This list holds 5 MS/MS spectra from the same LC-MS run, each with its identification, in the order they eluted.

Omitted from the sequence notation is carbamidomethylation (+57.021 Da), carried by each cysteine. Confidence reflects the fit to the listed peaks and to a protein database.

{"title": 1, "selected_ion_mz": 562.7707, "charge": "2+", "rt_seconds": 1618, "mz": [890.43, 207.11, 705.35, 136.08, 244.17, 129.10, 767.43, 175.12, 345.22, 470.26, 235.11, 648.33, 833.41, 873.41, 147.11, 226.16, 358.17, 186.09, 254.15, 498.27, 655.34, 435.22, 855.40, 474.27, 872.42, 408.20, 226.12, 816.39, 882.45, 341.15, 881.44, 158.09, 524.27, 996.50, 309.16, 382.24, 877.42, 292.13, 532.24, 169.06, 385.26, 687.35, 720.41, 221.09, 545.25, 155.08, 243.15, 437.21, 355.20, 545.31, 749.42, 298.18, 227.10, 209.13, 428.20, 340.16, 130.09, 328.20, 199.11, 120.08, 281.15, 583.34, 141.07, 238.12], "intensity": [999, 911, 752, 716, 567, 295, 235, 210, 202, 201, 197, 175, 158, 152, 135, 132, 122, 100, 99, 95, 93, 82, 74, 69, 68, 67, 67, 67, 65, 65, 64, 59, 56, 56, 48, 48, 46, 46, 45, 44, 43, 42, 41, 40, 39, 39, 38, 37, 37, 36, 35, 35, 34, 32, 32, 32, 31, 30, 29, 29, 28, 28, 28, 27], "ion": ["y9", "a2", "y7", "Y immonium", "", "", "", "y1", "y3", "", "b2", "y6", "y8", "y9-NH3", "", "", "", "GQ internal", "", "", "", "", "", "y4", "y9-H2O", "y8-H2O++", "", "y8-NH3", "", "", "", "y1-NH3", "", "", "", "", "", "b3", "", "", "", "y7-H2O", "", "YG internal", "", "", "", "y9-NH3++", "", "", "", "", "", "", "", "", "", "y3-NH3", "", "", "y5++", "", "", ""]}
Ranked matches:
1. AYGQGSSEGLR (prob. 0.99)
Taxon: Homo sapiens

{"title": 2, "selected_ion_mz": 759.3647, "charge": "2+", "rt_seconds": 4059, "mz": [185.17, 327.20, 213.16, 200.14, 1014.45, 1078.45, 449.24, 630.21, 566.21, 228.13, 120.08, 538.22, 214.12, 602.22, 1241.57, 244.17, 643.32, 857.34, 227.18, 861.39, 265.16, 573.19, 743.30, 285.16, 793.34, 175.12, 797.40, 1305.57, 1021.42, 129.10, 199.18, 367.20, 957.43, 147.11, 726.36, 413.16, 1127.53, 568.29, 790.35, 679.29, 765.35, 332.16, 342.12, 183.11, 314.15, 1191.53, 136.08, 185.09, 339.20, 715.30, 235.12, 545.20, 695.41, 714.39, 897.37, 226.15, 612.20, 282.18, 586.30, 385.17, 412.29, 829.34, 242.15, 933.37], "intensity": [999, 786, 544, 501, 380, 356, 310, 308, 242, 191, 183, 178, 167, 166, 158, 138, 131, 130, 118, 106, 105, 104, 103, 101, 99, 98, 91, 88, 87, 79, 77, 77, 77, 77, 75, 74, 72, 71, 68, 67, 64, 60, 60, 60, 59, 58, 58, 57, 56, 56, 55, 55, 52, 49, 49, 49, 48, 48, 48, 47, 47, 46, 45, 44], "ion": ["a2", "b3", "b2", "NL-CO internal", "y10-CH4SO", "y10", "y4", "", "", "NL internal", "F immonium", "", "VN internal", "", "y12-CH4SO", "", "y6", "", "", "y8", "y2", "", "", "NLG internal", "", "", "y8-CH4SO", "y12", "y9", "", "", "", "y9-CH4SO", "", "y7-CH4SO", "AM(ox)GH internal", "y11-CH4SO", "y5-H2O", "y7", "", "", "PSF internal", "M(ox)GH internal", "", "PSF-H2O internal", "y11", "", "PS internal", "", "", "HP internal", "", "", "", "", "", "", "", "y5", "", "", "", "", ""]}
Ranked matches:
1. LVNLGCAM(ox)GHPSFV (prob. 0.99)
Taxon: Homo sapiens

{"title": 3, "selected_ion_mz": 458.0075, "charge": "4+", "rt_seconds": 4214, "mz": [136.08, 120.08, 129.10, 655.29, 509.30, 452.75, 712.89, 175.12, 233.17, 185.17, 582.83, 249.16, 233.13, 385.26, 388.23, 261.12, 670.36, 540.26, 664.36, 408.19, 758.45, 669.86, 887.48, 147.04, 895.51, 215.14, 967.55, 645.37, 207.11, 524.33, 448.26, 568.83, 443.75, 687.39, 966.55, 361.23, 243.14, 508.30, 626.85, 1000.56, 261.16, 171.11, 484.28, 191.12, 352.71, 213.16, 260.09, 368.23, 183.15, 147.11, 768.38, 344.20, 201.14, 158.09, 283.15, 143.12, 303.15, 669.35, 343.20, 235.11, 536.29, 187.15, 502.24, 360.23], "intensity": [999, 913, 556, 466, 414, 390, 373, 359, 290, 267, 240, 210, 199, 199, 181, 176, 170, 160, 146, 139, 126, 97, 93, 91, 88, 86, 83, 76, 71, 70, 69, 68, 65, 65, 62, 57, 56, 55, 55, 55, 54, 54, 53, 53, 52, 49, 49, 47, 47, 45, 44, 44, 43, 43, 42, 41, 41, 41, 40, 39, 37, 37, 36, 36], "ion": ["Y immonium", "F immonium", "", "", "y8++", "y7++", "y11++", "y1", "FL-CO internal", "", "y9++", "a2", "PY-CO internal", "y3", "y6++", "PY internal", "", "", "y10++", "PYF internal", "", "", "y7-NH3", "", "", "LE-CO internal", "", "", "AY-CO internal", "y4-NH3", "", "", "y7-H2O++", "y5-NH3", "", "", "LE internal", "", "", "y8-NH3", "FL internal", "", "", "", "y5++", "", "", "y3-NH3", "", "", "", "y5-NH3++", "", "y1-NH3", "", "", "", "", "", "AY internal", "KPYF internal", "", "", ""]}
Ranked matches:
1. YLKPYFLEAYRPIR (prob. 0.99)
Taxon: Homo sapiens

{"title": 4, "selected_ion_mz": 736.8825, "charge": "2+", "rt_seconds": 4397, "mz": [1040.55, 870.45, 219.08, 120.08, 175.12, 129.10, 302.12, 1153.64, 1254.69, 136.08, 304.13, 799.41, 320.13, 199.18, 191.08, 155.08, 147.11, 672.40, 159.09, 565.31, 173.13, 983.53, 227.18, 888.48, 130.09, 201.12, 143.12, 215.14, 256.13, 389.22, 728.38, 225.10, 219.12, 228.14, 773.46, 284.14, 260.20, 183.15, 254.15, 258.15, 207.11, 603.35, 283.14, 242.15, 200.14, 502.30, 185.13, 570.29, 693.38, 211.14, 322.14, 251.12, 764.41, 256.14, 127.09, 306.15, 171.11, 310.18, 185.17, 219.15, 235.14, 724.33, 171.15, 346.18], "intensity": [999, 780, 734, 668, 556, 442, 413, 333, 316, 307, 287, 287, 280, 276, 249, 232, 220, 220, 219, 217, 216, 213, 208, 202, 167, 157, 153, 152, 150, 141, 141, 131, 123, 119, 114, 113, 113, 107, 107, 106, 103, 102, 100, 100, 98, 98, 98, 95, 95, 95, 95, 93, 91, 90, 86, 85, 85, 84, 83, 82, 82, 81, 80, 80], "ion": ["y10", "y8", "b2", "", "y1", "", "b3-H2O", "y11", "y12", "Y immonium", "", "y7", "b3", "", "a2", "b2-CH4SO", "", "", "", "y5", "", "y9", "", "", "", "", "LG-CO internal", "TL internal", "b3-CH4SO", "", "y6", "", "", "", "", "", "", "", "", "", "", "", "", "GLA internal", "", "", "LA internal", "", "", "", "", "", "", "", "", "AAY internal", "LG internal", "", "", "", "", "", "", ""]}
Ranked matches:
1. M(ox)ATLGLAAYGYGIR (prob. 0.99)

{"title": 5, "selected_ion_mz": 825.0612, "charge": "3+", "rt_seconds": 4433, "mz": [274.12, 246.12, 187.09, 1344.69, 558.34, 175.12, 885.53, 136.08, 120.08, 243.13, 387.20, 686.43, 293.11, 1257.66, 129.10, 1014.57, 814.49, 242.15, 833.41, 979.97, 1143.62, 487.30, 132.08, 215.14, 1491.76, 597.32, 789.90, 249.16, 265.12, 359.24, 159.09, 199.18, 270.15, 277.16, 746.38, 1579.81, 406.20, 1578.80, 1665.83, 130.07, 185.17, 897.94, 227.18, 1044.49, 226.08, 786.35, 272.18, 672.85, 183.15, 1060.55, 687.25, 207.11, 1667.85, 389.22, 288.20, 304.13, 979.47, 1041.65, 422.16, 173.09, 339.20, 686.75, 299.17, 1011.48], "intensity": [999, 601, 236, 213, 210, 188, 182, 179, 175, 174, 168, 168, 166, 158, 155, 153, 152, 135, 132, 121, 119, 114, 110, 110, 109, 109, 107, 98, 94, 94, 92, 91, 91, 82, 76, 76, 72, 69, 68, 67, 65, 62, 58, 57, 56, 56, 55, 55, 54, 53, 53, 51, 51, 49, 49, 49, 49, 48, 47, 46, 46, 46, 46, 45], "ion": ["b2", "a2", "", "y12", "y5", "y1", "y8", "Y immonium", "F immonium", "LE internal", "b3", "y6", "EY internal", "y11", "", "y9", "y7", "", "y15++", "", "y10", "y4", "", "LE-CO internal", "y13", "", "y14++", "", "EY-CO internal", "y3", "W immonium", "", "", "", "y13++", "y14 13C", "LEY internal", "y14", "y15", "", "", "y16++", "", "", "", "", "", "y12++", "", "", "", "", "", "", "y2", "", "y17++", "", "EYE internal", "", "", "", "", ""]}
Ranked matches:
1. SWLEYESSFSNEEAQKAQALR (prob. 0.99)
Taxon: Homo sapiens

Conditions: Sample from Homo sapiens. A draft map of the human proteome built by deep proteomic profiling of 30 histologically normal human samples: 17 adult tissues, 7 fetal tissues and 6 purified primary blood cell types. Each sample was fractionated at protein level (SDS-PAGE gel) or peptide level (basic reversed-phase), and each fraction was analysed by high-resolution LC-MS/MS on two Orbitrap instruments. Experimental condition: clinical group: histologically normal; time: fetal; material: liver; extract: basic reversed-phase peptide fractionation; method: basic reversed-phase fractionation, LTQ Orbitrap Elite; fraction: 03. Fragmentation was done with HCD.